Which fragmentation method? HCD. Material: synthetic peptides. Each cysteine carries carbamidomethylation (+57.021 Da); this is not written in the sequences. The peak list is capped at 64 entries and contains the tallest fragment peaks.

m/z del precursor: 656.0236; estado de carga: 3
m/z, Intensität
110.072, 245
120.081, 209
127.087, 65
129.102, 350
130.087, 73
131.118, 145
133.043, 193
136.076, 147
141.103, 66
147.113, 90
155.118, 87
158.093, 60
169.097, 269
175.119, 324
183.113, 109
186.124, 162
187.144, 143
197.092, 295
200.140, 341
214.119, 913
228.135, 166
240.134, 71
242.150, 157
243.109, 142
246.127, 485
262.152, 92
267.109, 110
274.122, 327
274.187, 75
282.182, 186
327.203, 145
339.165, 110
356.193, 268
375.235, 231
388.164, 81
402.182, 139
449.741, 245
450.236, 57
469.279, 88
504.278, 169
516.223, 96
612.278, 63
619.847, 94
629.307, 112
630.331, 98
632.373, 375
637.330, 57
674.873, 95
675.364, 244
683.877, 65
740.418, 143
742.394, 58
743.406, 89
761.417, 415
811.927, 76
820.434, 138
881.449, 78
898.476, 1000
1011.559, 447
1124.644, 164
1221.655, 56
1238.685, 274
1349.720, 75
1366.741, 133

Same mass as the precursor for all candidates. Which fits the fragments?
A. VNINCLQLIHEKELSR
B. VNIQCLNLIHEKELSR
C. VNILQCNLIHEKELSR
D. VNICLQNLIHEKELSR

D
How many b and y ions does each candidate match? 13 for A, 15 for B, 15 for C and 18 for D.

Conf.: confident, 99%
Peak labels:
mz,ion
175.119,y1
262.152,y2
375.235,y3
504.278,y4
632.373,y5
761.417,y6
898.476,y7
449.741,y7++
1011.559,y8
1124.644,y9
1238.685,y10
619.847,y10++
1366.741,y11
683.877,y11++
740.418,y12++
820.434,y13++
214.119,b2
327.203,b3
158.093,y1-NH3
743.406,y6-H2O
881.449,y7-NH3
1221.655,y10-NH3
1349.720,y11-NH3
674.873,y11-H2O++
675.364,y11-NH3++
811.927,y13-NH3++
197.092,b2-NH3
186.124,a2
200.140,internal NI-CO
228.135,internal NI
242.150,internal LQ
243.109,internal QN
246.127,internal IC-CO
267.109,internal HE
274.122,internal IC
356.193,internal LQN
388.164,internal NIC
402.182,internal CLQ
469.279,internal LQNL
516.223,internal CLQN
110.072,immonium H
133.043,immonium C(cam)